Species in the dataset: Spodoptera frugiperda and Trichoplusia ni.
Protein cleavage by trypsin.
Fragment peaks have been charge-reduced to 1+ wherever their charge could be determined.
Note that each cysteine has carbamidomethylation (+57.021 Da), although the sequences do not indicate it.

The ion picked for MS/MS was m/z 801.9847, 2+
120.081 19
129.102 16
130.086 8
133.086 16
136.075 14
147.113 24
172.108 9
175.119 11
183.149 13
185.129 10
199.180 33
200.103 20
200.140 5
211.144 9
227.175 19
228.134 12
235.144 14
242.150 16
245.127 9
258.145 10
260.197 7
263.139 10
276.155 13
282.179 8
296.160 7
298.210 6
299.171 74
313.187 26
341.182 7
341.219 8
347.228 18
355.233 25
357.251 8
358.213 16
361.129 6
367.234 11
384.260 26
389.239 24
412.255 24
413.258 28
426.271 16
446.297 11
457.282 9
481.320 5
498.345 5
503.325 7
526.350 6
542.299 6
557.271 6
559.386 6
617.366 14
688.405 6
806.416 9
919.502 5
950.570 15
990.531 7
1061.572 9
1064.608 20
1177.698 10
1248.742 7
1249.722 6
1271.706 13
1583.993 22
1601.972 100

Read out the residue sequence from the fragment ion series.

The precursor m/z of 801.9847 at charge 2+ translates to a neutral mass of 1601.955 Da.

Reading the y ions from the C-terminus, with water plus a proton (19.018) as the start:
y1 147.113: +128.095 = K
y2 260.197: +113.084 = L/I
y3 347.228: +87.031 = S
y4 446.297: +99.069 = V
y5 559.386: +113.089 = L/I
y 950.570: +391.184 = a gap (residues unknown)
y 1064.608: +114.038 = N
y 1177.698: +113.090 = L/I
y 1248.742: +71.044 = A
Taking the last y ion from MH+ leaves 354.22 = a gap (residues unknown)

The b ladder begins at 1.007 (a proton) and is read from the N-terminus:
b2 227.175: +226.168 = maybe L/I + L/I
b3 355.233: +128.058 = Q
b4 426.271: +71.038 = A

Combined: [226.168]QALN[391.184]LVSLK. These steps give only the mass of each gap. Mass does not tell L from I, so L stands for either.

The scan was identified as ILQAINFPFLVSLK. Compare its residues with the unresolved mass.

IL weighs 226.168, for the gap of 226.168.
FPF weighs 391.190, for the gap of 391.184.
Total: 1601.955 Da calculated, 1601.955 Da from the precursor.

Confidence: high
Fragment annotation:
| m/z | ion |
|---|---|
| 120.081 | imm(F) |
| 129.102 | y1-18 |
| 130.086 | y1-17 |
| 147.113 | y1 |
| 199.180 | a2 |
| 227.175 | b2 |
| 260.197 | y2 |
| 299.171 | internal AIN |
| 313.187 | internal LQA |
| 347.228 | y3 |
| 355.233 | b3 |
| 358.213 | internal PFL |
| 426.271 | b4 |
| 446.297 | y4 |
| 457.282 | internal PFLV |
| 559.386 | y5 |
| 950.570 | y8 |
| 1064.608 | y9 |
| 1177.698 | y10 |
| 1248.742 | y11 |